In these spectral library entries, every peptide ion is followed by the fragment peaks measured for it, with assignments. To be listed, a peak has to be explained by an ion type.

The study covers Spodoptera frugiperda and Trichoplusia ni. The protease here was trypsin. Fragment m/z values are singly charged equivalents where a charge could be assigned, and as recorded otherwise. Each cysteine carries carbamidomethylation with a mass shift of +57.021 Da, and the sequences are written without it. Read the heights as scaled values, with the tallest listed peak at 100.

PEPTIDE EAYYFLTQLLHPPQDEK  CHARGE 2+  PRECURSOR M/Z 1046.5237
120.081:4 imm(F);
129.102:5 y1-H2O;
136.076:52 imm(Y);
147.113:5 y1;
173.092:5 a2;
183.076:4 b2-H2O;
201.087:19 b2;
258.145:7 y2-H2O;
276.156:5 y2;
283.144:5 internal-YF-CO;
299.139:6 internal-YY-CO;
311.139:6 internal-YF;
327.135:7 internal-YY;
343.197:4 internal-LTQ;
346.139:7 b3-H2O;
364.150:20 b3;
438.199:11 internal-PPQD;
474.202:5 internal-YYF;
499.222:7 a4;
509.202:6 b4-H2O;
527.214:5 b4;
567.237:6 internal-PPQDE;
587.285:6 internal-YYFL;
616.291:14 y5;
646.286:4 a5;
674.284:5 b5;
695.334:11 y6-H2O;
713.346:100 y6;
832.392:4 y7-H2O;
850.402:10 y7;
963.489:4 y8;
1076.574:5 y9;
1187.610:4 y10-NH3;
1305.679:10 y11;
1418.761:6 y12;
1565.825:5 y13
Estimated probability: 99%

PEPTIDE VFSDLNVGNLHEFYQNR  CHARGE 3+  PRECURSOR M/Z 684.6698
110.072:20 imm(H);
120.081:100 imm(F);
136.076:6 imm(Y);
175.119:14 y1;
186.124:5 internal-NV-CO;
201.124:5 internal-DL-CO;
203.066:4 internal-SD;
214.119:5 internal-NV;
219.149:50 a2;
228.134:10 internal-LN;
229.119:4 internal-DL;
247.144:13 b2;
289.162:4 y2;
316.149:6 internal-SDL;
332.125:4 internal-FSD-H2O;
343.161:4 internal-DLN;
350.133:6 internal-FSD;
417.220:5 y3;
430.193:7 internal-SDLN;
563.253:5 y4-NH3;
580.285:7 y4;
727.351:20 y5;
745.864:4 y12²⁺;
856.400:26 y6;
993.455:37 y7;
1106.547:10 y8;
1220.579:7 y9;
1259.583:6 y10-H2O;
1277.603:42 y10;
1376.669:14 y11;
1473.687:5 y12-NH3;
1603.797:4 y13;
1787.829:3 y15-H2O;
1805.854:5 y15
Estimated probability: 99%

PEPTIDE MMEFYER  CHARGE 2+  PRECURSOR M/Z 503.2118
112.087:6 imm(R-NH3);
120.081:19 imm(F);
136.076:42 imm(Y);
158.092:11 y1-NH3;
175.119:89 y1;
233.095:8 internal-ME-CO;
235.093:64 a2;
249.123:8 internal-EF-CO;
261.091:17 internal-ME;
263.088:18 b2;
265.118:9 internal-YE-CO;
277.118:13 internal-EF;
283.144:8 internal-FY-CO;
287.135:15 y2-NH3;
293.113:14 internal-YE;
304.161:23 y2;
311.140:4 internal-FY;
408.158:8 internal-MEF;
450.199:15 y3-NH3;
467.225:20 y3;
597.266:6 y4-NH3;
614.292:64 y4;
743.328:100 y5;
874.375:67 y6
Estimated probability: 99%

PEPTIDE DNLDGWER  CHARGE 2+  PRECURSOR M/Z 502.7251
112.087:2 imm(R-NH3);
158.092:4 y1-NH3;
159.092:12 imm(W);
175.119:42 y1;
201.123:6 internal-LD-CO;
202.082:16 a2;
212.067:19 b2-H2O;
213.051:19 b2-NH3;
216.114:3 internal-GW-CO;
229.118:3 internal-LD;
230.077:63 b2;
244.108:7 internal-GW;
287.134:10 y2-NH3;
304.161:13 y2;
326.134:5 b3-NH3;
343.161:2 b3;
359.135:3 internal-DGW;
473.214:2 y3-NH3;
490.241:7 y3;
530.236:4 y4-NH3;
547.262:100 y4;
644.278:5 y5-H2O;
645.269:5 y5-NH3;
662.289:56 y5;
775.372:25 y6
Estimated probability: 99%